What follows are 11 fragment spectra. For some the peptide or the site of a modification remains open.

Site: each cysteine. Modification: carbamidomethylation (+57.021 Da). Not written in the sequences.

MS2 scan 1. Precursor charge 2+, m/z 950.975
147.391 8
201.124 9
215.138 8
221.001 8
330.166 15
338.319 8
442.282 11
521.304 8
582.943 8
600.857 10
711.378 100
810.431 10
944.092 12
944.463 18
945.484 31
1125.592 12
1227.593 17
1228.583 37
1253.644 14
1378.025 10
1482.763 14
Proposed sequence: TSMVTQQSLDVPPTPGSR, probability 0.90
Formula: C79H133N23O29S | Order taken from the database: T1-V4, T5-Q6, S8-D10, P12-R18
Ion assignments:
mz,ion
711.378,y7
1253.644,y12
1482.763,y14
1125.592,y11
810.431,y8
201.124,VT internal

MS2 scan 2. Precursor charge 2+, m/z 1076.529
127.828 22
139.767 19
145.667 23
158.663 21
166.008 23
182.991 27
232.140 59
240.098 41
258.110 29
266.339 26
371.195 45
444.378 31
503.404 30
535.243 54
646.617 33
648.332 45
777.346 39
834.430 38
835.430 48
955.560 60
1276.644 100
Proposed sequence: [Acetyl]-ASGLENYVNQTVSVITSDGR, probability 0.90
Formula: C90H146N26O35 | Order taken from the database: A1-G3, E5-Y7, N9-V12, S13-V14, T16-D18, G19-R20
Ion assignments:
mz,ion
1276.644,y12
232.140,y2
535.243,y5
371.195,b4
648.332,y6
240.098,b3-H2O
777.346,b7
834.430,y8
258.110,b3

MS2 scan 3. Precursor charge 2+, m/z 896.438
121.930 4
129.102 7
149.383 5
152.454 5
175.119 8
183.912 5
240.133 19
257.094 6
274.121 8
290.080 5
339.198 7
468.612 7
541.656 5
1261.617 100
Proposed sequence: ICEKPQIVNDYEAGR, probability 0.60
Ion assignments:
mz,ion
1261.617,y11
274.121,b2
175.119,y1
290.080,CE internal

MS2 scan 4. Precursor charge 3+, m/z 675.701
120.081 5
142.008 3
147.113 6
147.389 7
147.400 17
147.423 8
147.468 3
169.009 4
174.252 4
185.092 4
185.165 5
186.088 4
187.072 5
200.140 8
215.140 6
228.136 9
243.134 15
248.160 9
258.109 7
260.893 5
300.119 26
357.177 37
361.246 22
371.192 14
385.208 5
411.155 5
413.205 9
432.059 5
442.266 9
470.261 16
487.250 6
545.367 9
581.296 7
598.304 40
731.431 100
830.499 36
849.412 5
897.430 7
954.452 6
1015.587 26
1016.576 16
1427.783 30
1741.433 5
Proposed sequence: LENLQPSDLGQVGEAIITK, probability 0.99
Formula: C88H149N23O31 | Order taken from the database: L1-E2, P6-D8, G10-Q11, G13-E14, A15-I16
Ion assignments:
mz,ion
731.431,y7
357.177,b3
830.499,y8
1427.783,y14
300.119,PSD internal
1015.587,y10
361.246,y3
470.261,b4
243.134,b2
371.192,GEAI internal
248.160,y2
442.266,a4
413.205,PSDL internal
228.136,NL internal
545.367,y5
200.140,NL-CO internal
897.430,b8
581.296,b5-NH3
258.109,GEA internal
215.140,a2
147.113,y1
187.072,GE internal
186.088,GQ internal
185.092,PS internal

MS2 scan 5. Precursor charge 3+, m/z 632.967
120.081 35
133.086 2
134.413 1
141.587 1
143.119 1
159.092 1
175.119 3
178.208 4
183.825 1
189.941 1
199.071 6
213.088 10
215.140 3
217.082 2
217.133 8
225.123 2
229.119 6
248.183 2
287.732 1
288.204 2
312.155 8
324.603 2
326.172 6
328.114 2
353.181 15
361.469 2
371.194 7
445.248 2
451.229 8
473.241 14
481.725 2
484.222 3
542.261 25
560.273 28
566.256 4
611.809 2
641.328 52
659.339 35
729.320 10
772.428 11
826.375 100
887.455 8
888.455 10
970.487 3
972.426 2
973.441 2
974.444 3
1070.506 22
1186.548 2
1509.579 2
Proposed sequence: ELQMPDLPFPYDFER, probability 0.99
Formula: C88H125N19O26S | Order taken from the database: E1-Q3, M4-L7, F13-E14
Ion assignments:
mz,ion
826.375,y6
120.081,imm F
1070.506,y8
353.181,b3-H2O
473.241,DLPF internal
213.088,PD internal
729.320,y5
451.229,y3
371.194,b3
326.172,PDL internal
229.119,DL internal
566.256,y4
175.119,y1
484.222,b4-H2O
974.444,y7 isotope
215.140,a2
973.441,y7
225.123,b2-H2O

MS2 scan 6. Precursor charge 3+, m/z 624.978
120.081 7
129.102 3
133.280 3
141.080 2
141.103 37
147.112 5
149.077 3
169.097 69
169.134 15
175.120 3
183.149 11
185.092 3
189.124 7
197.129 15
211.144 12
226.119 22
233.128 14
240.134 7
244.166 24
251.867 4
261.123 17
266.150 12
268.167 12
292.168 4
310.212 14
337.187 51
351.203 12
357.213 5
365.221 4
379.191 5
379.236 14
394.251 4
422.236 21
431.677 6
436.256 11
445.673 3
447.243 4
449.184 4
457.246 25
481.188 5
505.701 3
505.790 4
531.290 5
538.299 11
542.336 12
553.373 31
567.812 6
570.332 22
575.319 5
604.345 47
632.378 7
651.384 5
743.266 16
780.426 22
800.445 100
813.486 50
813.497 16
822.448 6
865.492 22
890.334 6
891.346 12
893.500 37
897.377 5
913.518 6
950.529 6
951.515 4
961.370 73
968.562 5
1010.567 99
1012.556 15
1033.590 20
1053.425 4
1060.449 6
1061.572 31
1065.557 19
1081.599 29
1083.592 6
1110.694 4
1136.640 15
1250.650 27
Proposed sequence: M[Oxidation]DVDHEFAVPYPVIPK, probability 0.90
Formula: C87H129N19O25S | Order taken from the database: M1-E6, P10-Y11, P12-I14
Ion assignments:
mz,ion
961.370,b8
813.486,y7
553.373,y5
244.166,y2
743.266,b6
120.081,imm F
890.334,b7
1060.449,b9
147.112,y1
897.377,b8-CH4SO
481.188,b8++
445.673,b7++
129.102,y1-H2O

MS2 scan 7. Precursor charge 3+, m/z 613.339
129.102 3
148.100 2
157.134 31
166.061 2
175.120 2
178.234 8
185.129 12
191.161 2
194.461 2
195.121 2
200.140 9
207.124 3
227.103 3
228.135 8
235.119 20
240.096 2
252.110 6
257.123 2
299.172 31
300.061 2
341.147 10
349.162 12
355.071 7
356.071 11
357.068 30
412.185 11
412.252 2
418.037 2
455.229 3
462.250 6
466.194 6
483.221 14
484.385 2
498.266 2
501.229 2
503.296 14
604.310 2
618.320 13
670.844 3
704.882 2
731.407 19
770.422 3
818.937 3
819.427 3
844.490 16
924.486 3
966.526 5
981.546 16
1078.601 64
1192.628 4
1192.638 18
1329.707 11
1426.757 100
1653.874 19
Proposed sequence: AINLPHNPHLIDLAGSR, probability 0.99
Formula: C81H132N26O23 | Order taken from the database: A1-I2, L13-S16
Ion assignments:
mz,ion
1426.757,y13
1078.601,y10
157.134,a2
299.172,b3
235.119,PH internal
1653.874,y15
731.407,y7
1192.638,y11
981.546,y9
844.490,y8
503.296,y5
618.320,y6
185.129,b2
349.162,PHN internal
1329.707,y12
200.140,IN-CO internal
228.135,IN internal
252.110,HN internal
462.250,NLPH internal
770.422,y14++
818.937,y15-NH3++
207.124,PH-CO internal
704.882,y13-H2O++
412.252,b4
175.120,y1

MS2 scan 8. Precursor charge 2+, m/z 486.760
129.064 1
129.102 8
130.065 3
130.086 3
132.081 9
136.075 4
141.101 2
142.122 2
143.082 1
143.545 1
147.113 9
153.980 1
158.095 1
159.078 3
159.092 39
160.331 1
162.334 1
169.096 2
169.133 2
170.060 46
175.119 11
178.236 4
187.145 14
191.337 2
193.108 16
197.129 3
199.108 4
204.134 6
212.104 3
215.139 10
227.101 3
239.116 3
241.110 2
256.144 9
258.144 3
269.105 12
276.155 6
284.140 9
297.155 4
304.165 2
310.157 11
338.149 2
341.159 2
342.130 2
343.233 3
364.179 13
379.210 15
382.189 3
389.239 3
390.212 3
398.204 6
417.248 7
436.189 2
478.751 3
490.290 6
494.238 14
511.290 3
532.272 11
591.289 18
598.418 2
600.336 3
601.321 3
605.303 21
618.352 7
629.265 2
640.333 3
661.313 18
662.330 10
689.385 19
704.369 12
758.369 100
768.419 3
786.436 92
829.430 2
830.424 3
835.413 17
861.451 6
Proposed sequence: WPAQTIEK, probability 0.99
Formula: C45H69N11O13 | Order taken from the database: none
Ion assignments:
mz,ion
786.436,y7
159.092,imm W
689.385,y6
284.140,b2
147.113,y1
256.144,a2
129.102,y1-H2O
618.352,y5
398.204,PAQT internal
276.155,y2
490.290,y4
297.155,PAQ internal
601.321,y5-NH3
389.239,y3
258.144,y2-H2O
130.086,y1-NH3
640.333,PAQTIE internal
600.336,y5-H2O
768.419,y7-H2O
511.290,PAQTI internal

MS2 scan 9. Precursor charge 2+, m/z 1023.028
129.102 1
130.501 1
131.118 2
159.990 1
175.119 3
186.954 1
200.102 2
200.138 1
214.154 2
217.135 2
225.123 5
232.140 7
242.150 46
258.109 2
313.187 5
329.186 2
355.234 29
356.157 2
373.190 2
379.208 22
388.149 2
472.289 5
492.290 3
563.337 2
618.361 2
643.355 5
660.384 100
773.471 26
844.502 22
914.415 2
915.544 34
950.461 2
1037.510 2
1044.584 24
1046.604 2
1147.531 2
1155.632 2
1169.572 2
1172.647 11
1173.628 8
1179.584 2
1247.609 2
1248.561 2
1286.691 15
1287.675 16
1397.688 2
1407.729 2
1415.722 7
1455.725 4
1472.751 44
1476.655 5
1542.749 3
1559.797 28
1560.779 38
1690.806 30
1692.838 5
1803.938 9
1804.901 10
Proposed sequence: IQLMSGENQEAALPAIFGR, probability 0.99
Formula: C89H145N25O28S | Order taken from the database: I1-Q2
Ion assignments:
mz,ion
660.384,y6
242.150,b2
1472.751,y14
915.544,y9
1690.806,y16
355.234,b3
1559.797,y15
773.471,y7
1044.584,y10
379.208,y3
844.502,y8
1286.691,y12
1172.647,y11
1803.938,y17
232.140,y2
1415.722,y13
225.123,b2-NH3
643.355,y6-NH3
1455.725,y14-NH3
492.290,y4
1542.749,y15-NH3
175.119,y1
1155.632,y11-NH3
258.109,QE internal
214.154,a2
388.149,SGEN internal
373.190,QLM internal
563.337,y5

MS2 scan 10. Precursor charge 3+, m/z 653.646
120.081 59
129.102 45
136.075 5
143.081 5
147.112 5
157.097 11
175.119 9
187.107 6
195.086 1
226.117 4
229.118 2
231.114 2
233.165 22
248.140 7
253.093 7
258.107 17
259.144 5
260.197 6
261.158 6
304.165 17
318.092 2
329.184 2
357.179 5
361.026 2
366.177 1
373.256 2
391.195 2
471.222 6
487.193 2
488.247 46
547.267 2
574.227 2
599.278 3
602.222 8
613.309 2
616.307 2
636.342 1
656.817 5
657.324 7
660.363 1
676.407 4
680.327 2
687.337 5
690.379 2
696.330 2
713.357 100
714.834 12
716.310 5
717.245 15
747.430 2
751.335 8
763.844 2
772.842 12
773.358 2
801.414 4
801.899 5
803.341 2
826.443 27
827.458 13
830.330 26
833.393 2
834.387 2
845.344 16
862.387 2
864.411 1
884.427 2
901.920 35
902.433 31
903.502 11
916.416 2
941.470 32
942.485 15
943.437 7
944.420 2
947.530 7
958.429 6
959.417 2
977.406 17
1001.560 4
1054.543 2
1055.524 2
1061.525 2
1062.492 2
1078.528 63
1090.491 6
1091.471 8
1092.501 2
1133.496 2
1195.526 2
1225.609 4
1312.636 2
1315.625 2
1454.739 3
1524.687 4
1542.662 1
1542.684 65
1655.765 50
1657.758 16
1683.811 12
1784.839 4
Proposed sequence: GVFLDDSFHDLPQPSER, probability 0.99
Formula: C87H127N23O29 | Order taken from the database: G1-V2
Ion assignments:
mz,ion
713.357,y6
1542.684,y13
1078.528,y9
120.081,imm F
1655.765,b15
488.247,y4
129.102,a2
901.920,y15++
941.470,y8
826.443,y7
233.165,FL-CO internal
304.165,b3
157.097,b2
175.119,y1
253.093,HD internal
657.324,y11++ isotope
261.158,FL internal
471.222,y4-NH3
357.179,y6++
656.817,y11++
226.117,PQ internal
1784.839,b16
1225.609,y10
1524.687,y13-H2O
599.278,y5-NH3
616.307,y5
229.118,LD internal
1312.636,y11
318.092,DDS internal
696.330,y6-NH3
391.195,y3
487.193,DSFH internal
613.309,y10++
1133.496,b10
366.177,HDL internal

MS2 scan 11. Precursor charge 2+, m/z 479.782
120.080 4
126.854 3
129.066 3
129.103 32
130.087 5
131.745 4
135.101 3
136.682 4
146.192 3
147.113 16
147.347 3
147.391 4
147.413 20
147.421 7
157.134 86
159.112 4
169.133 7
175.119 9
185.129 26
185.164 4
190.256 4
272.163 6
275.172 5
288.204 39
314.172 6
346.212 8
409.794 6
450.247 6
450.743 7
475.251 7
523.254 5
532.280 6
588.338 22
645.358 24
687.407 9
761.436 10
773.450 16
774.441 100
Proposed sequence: AISVLEAQK, probability 0.99
Formula: C42H75N11O14 | Order taken from the database: A1-I2
Ion assignments:
mz,ion
774.441,y7
157.134,a2
129.103,y1-H2O
185.129,b2
588.338,y5
147.113,y1
687.407,y6
346.212,y3
475.251,y4
314.172,LEA internal
272.163,b3
130.087,y1-NH3
275.172,y2

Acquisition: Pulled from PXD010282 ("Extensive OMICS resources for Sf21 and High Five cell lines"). Species in the dataset: Spodoptera frugiperda and Trichoplusia ni. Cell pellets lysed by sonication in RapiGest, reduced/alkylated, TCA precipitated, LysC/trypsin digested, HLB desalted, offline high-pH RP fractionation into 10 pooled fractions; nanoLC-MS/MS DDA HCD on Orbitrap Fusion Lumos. The sample was digested using trypsin. The software merged each recognised isotope cluster into one peak at charge 1.